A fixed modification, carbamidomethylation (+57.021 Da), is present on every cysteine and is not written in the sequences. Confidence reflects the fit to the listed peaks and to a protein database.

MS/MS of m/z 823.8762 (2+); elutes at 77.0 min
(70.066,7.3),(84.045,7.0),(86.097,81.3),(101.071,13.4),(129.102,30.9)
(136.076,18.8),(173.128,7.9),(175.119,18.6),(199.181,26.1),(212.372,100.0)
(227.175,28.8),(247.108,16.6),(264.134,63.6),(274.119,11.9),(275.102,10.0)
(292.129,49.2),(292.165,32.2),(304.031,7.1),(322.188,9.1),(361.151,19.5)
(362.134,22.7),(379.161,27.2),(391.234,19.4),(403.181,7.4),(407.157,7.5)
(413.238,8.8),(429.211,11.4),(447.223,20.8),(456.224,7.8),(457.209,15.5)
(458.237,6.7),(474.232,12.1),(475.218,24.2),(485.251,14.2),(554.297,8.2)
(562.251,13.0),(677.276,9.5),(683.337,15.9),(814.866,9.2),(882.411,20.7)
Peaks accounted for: 175.119 (y1 +R); 322.188 (y2 +F); 485.251 (y3 +Y); 882.411 (y7); 292.129 (b2 +QY); 379.161 (b3 +S); 274.119 (b2-H2O); 275.102 (b2-NH3); 361.151 (b3-H2O); 362.134 (b3-NH3); 474.232 (b4-H2O); 475.218 (b4-NH3); 562.251 (b5-NH3); 677.276 (b6-NH3); 101.071 (a1); 264.134 (a2); 814.866 (precursor-H2O²⁺); 403.181 (internal-SLSD); 70.066 (imm(P)); 84.045 (imm(E-H2O)); 86.097 (imm(L/I)); 136.076 (imm(Y))
Peptide: QYSLSDAPNGEYFR, good
PTMs: none; Calculated mass: 1645.7372 Da; Intensity explained: 56%; Bond coverage: 6 of 13; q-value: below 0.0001
Probably mixed in: YKVYEPVLVVGPER, 2+, precursor 824.46. Ions: 292.165 (b2); 391.234 (b3); 458.237 (y4); 554.297 (b4); 683.337 (b5)

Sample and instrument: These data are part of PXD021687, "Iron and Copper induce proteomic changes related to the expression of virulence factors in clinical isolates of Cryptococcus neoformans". Organism of origin: Cryptococcus neoformans VNI. Conditions of this sample: strain: clinical isolate 2807 (VNI); material: cytoplasmic protein extract of yeast cells; medium: minimal medium. The protease used was trypsin. MS instrument: Q Exactive HF.